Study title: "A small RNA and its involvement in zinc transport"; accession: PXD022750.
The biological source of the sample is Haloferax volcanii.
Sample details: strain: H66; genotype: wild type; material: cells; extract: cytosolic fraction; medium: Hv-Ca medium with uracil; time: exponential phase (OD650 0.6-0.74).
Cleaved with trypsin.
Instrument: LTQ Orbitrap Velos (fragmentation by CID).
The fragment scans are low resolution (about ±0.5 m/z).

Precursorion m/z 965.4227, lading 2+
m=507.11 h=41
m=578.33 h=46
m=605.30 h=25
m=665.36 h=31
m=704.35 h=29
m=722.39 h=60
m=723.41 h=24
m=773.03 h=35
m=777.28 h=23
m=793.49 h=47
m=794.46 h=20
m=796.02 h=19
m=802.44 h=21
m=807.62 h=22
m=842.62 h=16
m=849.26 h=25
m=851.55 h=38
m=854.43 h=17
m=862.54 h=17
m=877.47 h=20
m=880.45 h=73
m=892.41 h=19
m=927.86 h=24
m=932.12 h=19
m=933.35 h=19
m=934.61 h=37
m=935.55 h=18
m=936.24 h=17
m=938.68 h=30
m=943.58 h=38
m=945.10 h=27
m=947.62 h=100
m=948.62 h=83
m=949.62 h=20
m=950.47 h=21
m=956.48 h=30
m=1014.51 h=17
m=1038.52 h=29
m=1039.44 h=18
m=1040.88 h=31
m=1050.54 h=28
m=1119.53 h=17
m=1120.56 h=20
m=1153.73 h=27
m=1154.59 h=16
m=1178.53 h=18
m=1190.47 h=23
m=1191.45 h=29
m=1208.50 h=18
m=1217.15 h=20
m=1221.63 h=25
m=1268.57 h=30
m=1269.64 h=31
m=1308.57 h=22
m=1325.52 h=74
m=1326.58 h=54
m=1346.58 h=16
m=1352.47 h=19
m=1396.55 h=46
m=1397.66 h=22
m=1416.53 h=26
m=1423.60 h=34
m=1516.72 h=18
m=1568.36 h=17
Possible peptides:
1. DLSAFAGDDASSAGSAGSSTR - 99%
PTMs: none | Molecular formula: C76H120N24O35 | Share of listed intensity explained: 51% | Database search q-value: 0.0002 | Protein match: DEAD/DEAH box helicase (JK351_06565, A0A8T5C9U4) | Protein's organism: Haloferax volcanii | Observed mass: 1928.831 Da
What each peak is: {"y15": 1325.52, "y10": 880.45, "y8": 722.39, "y15 isotope": 1326.58, "y9": 793.49, "y16": 1396.55, "y6": 578.33, "y5": 507.11, "y19++": 851.55, "b16": 1423.60, "y7": 665.36, "y14": 1268.57, "precursor-H2O++": 956.48, "y12": 1038.52, "y8-H2O": 704.35, "b11": 1050.54, "b6": 605.30, "y8 isotope": 723.41, "b8": 777.28, "b13-H2O": 1190.47, "y15-NH3": 1308.57, "y16 isotope": 1397.66, "y11-NH3": 950.47, "y9 isotope": 794.46, "b9": 892.41, "b15": 1352.47, "b13": 1208.50, "y12 isotope": 1039.44, "b12-H2O": 1119.53}